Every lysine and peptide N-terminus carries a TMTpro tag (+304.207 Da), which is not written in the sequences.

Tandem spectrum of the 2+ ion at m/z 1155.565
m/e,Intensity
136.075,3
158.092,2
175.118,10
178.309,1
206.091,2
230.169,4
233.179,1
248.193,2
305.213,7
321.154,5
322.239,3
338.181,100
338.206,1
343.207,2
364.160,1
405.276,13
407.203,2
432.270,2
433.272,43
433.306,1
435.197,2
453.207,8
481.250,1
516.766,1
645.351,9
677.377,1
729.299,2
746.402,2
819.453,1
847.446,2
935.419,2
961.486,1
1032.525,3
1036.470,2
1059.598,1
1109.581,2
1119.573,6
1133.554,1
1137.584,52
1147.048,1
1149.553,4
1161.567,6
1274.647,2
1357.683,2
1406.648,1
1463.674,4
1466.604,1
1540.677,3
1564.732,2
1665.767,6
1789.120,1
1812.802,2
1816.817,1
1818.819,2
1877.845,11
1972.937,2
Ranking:
1. QPDTTGGAEITGYYVN[+0.9840]YR | 99%
PTMs: deamidation on N16
Chemical formula: C96[13C]7H153N23[15N]2O35
Monoisotopic mass: 2309.1136 Da
Matched intensity: 72%
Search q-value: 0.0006
Protein: Myomesin-1 (Myom1, Q62234)
Position in protein: 938-955
Precursor neutral mass: 2309.115 Da
Peak identities: y1 +R 175.118; y2 +Y 338.181; y3 +N[+0.9840] 453.207; y7 935.419; y8 +T 1036.470; y9 +I 1149.553; y12 +GAE 1406.648; y13 +G 1463.674; y14 +T 1564.732; y15 +T 1665.767; y17 +PD 1877.845; b1 +Q 433.272; b3 +PD 645.351; b4 +T 746.402; b5 +T 847.446; b7 +GG 961.486; b8 +A 1032.525; b9 +E 1161.567; b10 +I 1274.647; b16 1972.937; y1-NH3 158.092; y2-NH3 321.154; y3-H2O 435.197; b11-H2O 1357.683; a1 405.276; a5 819.453; parent-NH3++ 1147.048; immonium Y 136.075; cleaved tag 305.213

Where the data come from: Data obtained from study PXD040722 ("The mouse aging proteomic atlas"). Sample from Mus musculus. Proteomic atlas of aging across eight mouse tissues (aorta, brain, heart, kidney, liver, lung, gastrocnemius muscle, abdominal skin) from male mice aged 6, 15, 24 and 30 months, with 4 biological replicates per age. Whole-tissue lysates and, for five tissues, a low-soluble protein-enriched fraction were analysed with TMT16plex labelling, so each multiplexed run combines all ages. The proteins were cleaved with trypsin. Run on Orbitrap Fusion Lumos.